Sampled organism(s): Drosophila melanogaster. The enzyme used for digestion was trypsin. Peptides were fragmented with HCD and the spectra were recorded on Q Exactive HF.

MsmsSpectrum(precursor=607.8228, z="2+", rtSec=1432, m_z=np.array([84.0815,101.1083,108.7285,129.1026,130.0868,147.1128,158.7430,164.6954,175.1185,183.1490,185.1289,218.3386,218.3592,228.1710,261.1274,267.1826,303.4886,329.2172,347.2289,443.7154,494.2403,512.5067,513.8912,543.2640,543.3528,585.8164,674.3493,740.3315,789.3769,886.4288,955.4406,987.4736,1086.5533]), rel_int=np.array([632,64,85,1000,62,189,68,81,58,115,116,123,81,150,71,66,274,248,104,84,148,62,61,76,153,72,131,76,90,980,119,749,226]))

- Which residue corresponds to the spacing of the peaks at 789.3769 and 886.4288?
  The gap comes to 97.0519. The residue that fits is proline (P), residue mass 97.0528.

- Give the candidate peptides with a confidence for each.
  KVTPDENGNIK - 0.99

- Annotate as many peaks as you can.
  147.11 y1, 674.35 y6, 789.38 y7, 886.43 y8, 443.72 y8++, 987.47 y9, 494.24 y9++, 1086.55 y10, 228.17 b2, 329.22 b3, 955.44 b9, 129.10 y1-H2O, 130.09 y1-NH3, 101.11 a1, 84.08 immonium K-NH3